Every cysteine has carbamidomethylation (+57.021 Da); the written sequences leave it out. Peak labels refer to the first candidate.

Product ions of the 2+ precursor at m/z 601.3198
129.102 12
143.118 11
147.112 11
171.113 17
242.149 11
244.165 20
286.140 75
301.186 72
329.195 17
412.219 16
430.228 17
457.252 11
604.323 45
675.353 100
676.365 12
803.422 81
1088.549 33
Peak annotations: 143.118: a2; 171.113: b2; 242.149: internal LQ; 286.140: b3; 329.195: y3; 457.252: y4; 604.323: y5; 675.353: y6; 803.422: y7; 1088.549: y10
Top hit: IGDLQAFQGPR - 0.99
Modified residues: none
Monoisotopic mass: 1200.6251 Da
Intensity explained: 71%
Bond coverage: 8 of 10
Observed mass: 1200.625 Da

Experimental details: Taxonomy: Canis lupus familiaris. Sample conditions: strain: MDCK; material: small extracellular vesicles (100,000 g pellet) from conditioned medium; medium: culture medium without fetal bovine serum. Proteins were digested with trypsin. What were the spectra measured on? Q Exactive.